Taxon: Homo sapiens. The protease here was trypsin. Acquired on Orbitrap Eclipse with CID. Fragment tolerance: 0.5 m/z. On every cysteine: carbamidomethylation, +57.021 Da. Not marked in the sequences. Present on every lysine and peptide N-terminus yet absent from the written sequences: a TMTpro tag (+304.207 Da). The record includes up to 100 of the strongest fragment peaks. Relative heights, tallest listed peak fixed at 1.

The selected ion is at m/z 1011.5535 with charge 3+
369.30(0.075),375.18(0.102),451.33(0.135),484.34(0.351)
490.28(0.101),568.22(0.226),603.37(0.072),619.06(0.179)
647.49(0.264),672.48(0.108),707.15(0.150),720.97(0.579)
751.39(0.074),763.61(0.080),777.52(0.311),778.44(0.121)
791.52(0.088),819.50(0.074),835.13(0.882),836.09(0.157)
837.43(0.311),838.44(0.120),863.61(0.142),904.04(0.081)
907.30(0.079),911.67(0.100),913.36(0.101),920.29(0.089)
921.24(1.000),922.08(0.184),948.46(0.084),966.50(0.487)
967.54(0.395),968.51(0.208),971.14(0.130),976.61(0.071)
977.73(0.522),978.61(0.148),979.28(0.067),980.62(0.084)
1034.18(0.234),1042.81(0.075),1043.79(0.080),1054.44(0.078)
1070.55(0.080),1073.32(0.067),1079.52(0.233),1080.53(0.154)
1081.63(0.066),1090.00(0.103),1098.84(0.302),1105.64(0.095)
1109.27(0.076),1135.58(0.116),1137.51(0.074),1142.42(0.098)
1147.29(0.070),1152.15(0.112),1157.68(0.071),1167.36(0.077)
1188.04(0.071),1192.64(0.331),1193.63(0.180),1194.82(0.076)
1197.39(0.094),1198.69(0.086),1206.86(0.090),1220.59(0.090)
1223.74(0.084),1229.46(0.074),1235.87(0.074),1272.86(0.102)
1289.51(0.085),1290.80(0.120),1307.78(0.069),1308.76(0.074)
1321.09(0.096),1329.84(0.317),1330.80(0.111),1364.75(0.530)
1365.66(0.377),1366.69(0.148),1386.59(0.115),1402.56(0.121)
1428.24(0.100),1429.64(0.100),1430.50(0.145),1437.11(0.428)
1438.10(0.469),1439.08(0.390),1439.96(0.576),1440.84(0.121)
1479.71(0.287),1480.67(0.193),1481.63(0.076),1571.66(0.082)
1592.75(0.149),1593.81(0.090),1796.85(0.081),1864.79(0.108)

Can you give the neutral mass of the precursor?
Result 3031.639 Da; calc: (m/z − 1.00728) × 3.

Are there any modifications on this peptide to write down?
No modification to report.

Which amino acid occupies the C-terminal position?
Arginine, symbol R.

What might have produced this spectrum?
1. KTEPATGFIDGDLIESFLDISR 0.99

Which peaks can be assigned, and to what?
375.18: y3, 490.28: y4, 603.37: y5, 837.43: y7, 966.50: y8, 1079.52: y9, 1192.64: y10, 1307.78: y11, 1364.75: y12, 1479.71: y13, 1592.75: y14, 1796.85: y16, 369.30: b1++, 484.34: b3++, 1135.58: b5, 619.06: b6++, 647.49: b7++, 720.97: b8++, 777.52: b9++, 835.13: b10++, 863.61: b11++, 921.24: b12++, 977.73: b13++, 1034.18: b14++, 1098.84: b15++, 1142.42: b16++, 1329.84: b19++, 1386.59: b20++, 1429.64: b21++, 819.50: y7-H2O, 948.46: y8-H2O, 1206.86: b17-H2O++, 838.44: y7 13C, 1080.53: y9 13C, 1193.63: y10 13C, 1365.66: y12 13C, 1480.67: y13 13C, 1593.81: y14 13C

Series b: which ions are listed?
b1, b3, b5, b6, b7, b8, b9, b10, b11, b12, b13, b14, b15, b16, b19, b20 and b21.

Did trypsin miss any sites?
1 left uncut: after K1.